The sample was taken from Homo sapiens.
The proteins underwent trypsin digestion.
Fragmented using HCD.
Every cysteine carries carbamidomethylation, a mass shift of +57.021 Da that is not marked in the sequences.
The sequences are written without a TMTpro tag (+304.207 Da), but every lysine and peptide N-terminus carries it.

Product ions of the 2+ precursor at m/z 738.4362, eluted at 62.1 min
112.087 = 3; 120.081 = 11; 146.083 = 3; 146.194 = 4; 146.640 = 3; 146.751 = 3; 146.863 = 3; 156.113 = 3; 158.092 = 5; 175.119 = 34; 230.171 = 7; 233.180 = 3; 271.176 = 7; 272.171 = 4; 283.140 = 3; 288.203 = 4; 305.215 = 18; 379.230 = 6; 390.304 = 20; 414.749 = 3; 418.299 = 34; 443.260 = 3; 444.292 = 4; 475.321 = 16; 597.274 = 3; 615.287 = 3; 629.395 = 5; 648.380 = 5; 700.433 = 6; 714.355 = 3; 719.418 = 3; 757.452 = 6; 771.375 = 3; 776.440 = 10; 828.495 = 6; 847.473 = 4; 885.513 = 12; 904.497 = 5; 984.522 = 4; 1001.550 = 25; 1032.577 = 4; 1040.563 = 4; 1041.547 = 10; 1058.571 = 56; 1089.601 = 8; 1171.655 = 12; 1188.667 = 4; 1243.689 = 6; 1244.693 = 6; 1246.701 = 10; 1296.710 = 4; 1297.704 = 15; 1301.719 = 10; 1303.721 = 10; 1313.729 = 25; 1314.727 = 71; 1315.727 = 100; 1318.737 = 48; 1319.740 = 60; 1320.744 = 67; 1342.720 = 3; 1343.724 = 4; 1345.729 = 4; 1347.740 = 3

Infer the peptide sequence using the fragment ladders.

The precursor appears at m/z 738.4362 with charge 2+; its neutral mass is 1474.858 Da.

The y ladder begins at 19.018 (water plus a proton) and is read from the C-terminus:
y1 175.119: +156.101 = R
y2 288.203: +113.084 = L/I
y(n) 444.292: +156.089 = a gap that may be R, or G + V (this step gives no order)
y(n) 648.380: +204.088 = a gap that may be F + G (this step gives no order)
y(n) 719.418: +71.038 = A
y(n) 776.440: +57.022 = G
y(n) 847.473: +71.033 = A
y(n) 904.497: +57.024 = G
y(n) 1001.550: +97.053 = P
y(n) 1058.571: +57.021 = G
The whole peptide (MH+) lies 417.29 above the last y ion, matching L/I with the terminal +304.21

The b series is read from the N-terminus and starts from a proton (1.007):
b1 418.299: +417.292 = L/I with the terminal +304.21
b2 475.321: +57.022 = G
b4 629.395: +154.074 = a gap that may be G + P (this step gives no order)
b5 700.433: +71.038 = A
b6 757.452: +57.019 = G
b7 828.495: +71.043 = A
b8 885.513: +57.018 = G
b9 1032.577: +147.064 = F
b10 1089.601: +57.024 = G
b11 1188.667: +99.066 = V
Last b -> MH+ - H2O (whole peptide): 269.19 = a gap that may be L/I + R (this step gives no order)

LGPGAGAGFGVLR, calculated mass 1474.858 Da, is the peptide that was matched. Caveat: nothing in these steps tells L from I.

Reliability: 99%
Fragment ions:
- R-NH3 immonium, 112.087
- F immonium, 120.081
- y1-NH3, 158.092
- y1, 175.119
- y2-NH3, 271.176
- int(GPGA), 283.140
- y2, 288.203
- whole tag, 305.215
- a1, 390.304
- b1, 418.299
- y4, 444.292
- b2, 475.321
- b4, 629.395
- y6, 648.380
- b5, 700.433
- y7, 719.418
- b6, 757.452
- y8, 776.440
- b7, 828.495
- y9, 847.473
- b8, 885.513
- y10, 904.497
- y11-NH3, 984.522
- y11, 1001.550
- b9, 1032.577
- y12-NH3, 1041.547
- y12, 1058.571
- b10, 1089.601
- b11, 1188.667